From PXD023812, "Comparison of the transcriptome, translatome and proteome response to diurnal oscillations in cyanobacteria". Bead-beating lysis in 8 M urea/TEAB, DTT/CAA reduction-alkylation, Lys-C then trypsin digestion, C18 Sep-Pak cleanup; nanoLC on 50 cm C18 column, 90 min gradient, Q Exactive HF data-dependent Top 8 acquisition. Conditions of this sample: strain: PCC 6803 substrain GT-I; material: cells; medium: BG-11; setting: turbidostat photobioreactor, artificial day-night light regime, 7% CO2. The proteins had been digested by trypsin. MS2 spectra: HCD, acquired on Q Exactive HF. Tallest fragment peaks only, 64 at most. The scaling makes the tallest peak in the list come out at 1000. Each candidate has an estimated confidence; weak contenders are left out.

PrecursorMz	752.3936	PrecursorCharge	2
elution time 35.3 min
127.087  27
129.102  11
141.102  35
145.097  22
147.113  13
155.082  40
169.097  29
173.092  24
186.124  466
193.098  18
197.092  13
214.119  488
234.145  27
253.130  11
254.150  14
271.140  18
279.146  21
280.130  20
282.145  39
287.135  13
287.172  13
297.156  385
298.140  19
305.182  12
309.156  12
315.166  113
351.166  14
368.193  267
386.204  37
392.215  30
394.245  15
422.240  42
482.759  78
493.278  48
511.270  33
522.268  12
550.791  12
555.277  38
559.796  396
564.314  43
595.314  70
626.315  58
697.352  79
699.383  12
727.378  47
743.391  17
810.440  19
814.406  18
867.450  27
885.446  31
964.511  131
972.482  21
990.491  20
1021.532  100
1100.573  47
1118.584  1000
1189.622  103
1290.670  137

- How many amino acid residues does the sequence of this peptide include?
  Residues: 16.

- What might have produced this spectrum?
  NVTAPGPGLAAYSASK (confidence 99%)

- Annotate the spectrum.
  int PG-CO 127.087, y1-H2O 129.102, int AP-CO 141.102, int TA-CO 145.097, y1 147.113, int PG 155.082, int AP 169.097, int TA 173.092, a2 186.124, b2-NH3 197.092, b2 214.119, y2 234.145, a3 287.172, b3-H2O 297.156, b3-NH3 298.140, y3 305.182, int PGPG 309.156, b3 315.166, b4-H2O 368.193, b4 386.204, y4 392.215, int PGPGL 422.240, y10(2+) 482.759, int PGPGLA 493.278, y11(2+) 511.270, b6-H2O 522.268, y12-H2O(2+) 550.791, y5 555.277, y12(2+) 559.796, y13(2+) 595.314, y6 626.315, y7 697.352, precursor-H2O(2+) 743.391, y8 810.440, y9 867.450, y10 964.511, y11 1021.532, y12-H2O 1100.573, y12 1118.584, y13 1189.622, y14 1290.670

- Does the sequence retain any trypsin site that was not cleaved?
  No site was missed.

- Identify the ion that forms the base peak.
  Identity of m/z 1118.584: y12 - the last 12 residues (PGPGLAAYSASK), charge 1+.